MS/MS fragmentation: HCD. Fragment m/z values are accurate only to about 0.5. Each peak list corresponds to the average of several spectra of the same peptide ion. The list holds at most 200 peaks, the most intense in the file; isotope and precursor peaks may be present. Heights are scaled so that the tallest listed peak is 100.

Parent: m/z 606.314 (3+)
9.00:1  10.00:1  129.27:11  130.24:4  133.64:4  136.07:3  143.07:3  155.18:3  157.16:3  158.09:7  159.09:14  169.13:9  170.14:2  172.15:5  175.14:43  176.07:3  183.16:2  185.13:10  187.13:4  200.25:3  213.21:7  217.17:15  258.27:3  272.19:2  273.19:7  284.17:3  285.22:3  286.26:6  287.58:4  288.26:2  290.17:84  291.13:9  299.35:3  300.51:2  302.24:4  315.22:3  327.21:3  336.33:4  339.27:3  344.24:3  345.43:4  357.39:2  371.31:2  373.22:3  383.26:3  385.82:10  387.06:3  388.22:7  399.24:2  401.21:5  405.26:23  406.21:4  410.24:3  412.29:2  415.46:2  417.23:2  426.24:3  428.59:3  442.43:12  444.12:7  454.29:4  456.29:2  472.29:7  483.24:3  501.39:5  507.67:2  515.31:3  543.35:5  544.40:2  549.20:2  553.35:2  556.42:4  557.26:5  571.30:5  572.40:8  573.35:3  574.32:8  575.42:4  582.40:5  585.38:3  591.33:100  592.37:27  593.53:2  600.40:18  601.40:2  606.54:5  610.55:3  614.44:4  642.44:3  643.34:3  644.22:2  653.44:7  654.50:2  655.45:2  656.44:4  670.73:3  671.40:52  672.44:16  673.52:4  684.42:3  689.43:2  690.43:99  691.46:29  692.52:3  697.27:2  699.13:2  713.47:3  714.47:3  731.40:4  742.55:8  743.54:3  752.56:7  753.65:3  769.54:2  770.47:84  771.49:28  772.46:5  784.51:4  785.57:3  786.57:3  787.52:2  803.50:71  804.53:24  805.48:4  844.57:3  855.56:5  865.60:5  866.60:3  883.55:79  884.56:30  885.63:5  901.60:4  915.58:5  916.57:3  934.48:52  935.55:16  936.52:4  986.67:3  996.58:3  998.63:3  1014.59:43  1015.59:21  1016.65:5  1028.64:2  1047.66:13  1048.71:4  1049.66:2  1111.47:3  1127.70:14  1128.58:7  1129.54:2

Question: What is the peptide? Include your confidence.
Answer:
1. KADEGVAVLMLVWDDR 0.99

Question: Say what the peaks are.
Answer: imm W = 159.09; y1 = 175.14; b2 = 200.25; y2 = 290.17; b3 = 315.22; b8++ = 385.82; y3 = 405.26; y3 isotope = 406.21; b9++ = 442.43; b5 = 501.39; a6 = 572.40; b6-H2O = 582.40; y4 = 591.33; y4 isotope = 592.37; b6 = 600.40; b6 isotope = 601.40; b7-H2O = 653.44; b7-H2O isotope = 654.50; b7 = 671.40; b7 isotope = 672.44; y5 = 690.43; y5 isotope = 691.46; b8 = 770.47; b8 isotope = 771.49; y6 = 803.50; y6 isotope = 804.53; b9 = 883.55; b9 isotope = 884.56; y7 = 934.48; y7 isotope = 935.55; b10 = 1014.59; b10 isotope = 1015.59; y8 = 1047.66; y8 isotope = 1048.71; b11 = 1127.70; b11 isotope = 1128.58

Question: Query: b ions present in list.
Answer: b2, b3, b5, b6, b7, b8, b9, b10 and b11.

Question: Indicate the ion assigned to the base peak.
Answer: m/z 591.33 is identified as y4, representing the last 4 residues (WDDR), charge 1+.

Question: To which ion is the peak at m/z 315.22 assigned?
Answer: That peak, m/z 315.22, is b3: the first 3 residues (KAD), charge 1+.